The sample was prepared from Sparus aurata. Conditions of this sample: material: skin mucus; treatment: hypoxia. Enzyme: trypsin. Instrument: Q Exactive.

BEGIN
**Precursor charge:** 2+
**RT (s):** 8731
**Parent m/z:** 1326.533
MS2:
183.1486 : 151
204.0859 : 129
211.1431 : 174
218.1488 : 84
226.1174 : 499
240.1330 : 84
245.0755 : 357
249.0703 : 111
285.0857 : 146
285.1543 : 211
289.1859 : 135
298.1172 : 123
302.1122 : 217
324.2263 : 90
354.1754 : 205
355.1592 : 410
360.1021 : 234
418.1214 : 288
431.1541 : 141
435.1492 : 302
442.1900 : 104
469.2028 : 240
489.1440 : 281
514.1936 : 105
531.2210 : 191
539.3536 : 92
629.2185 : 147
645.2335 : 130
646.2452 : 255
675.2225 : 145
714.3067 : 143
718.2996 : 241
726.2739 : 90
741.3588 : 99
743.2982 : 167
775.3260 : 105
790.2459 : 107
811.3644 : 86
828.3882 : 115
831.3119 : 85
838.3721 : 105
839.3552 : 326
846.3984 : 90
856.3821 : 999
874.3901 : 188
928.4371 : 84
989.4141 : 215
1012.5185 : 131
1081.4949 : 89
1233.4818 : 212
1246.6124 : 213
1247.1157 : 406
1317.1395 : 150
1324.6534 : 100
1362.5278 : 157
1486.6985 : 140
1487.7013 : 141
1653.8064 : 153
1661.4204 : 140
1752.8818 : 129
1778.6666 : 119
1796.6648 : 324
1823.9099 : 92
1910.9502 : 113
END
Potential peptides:
- LGNMDDPLPQESFEGVDEDEWDD (high)
Modified residues: none; Calculated mass: 2651.0493 Da; Intensity explained: 44%; From protein: Coronin (CORO7, A0A671Y994); Taxon: Sparus aurata; Observed mass: 2651.051 Da; Order taken from the database: L1-N3, M4-D5, P9-Q10, E11-E20
Marked peaks: y2 (249.07) | b3 (285.15) | int(PQE) (355.16) | int(DED) (360.10) | int(DEW) (431.15) | y3 (435.15) | int(PQES) (442.19) | int(DEDE) (489.14) | b5-NH3 (514.19) | b5 (531.22) | b6-NH3 (629.22) | b6 (646.25) | int(PQESFE) (718.30) | b7-NH3 (726.27) | b7 (743.30) | y6-H2O (790.25) | a8 (828.39) | b8-H2O (838.37) | b8-NH3 (839.36) | b8 (856.38) | b10 (1081.49) | y15-H2O (1778.67) | y15 (1796.66)